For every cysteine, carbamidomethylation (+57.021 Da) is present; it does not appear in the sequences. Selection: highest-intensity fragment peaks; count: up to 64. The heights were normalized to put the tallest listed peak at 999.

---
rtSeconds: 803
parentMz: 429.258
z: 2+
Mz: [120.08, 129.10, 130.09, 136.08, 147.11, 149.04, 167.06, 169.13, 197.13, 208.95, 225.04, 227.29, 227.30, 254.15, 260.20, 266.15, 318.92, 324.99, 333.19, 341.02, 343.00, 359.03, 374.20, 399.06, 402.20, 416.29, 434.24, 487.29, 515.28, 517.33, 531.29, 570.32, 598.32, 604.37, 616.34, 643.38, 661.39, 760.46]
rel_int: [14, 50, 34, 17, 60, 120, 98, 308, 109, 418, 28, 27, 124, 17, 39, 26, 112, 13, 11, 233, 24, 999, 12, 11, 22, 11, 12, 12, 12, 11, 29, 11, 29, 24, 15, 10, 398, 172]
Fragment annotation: [(147.11, "y1"), (260.20, "y2"), (416.29, "y4"), (517.33, "y5"), (604.37, "y6"), (661.39, "y7"), (760.46, "y8"), (197.13, "b2"), (254.15, "b3"), (598.32, "b7"), (129.10, "y1-H2O"), (130.09, "y1-NH3"), (643.38, "y7-H2O"), (169.13, "a2"), (570.32, "a7")]
Putative peptide: PVGSTGVIK
How sure: 0.99
Also possible: none in contention
Calculated monoisotopic mass: 856.5018 Da | Matched intensity: 35% | Source protein: PDZ and LIM domain protein 5 (PDLIM5, Q96HC4) | Protein positions: 351-359 | Species: Homo sapiens | Precursor neutral mass: 856.501 Da | Residues whose order the peaks leave open: G6-V7

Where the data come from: Derived from Homo sapiens. The protease here was trypsin. Instrument = Orbitrap Exploris 480; fragmentation = HCD.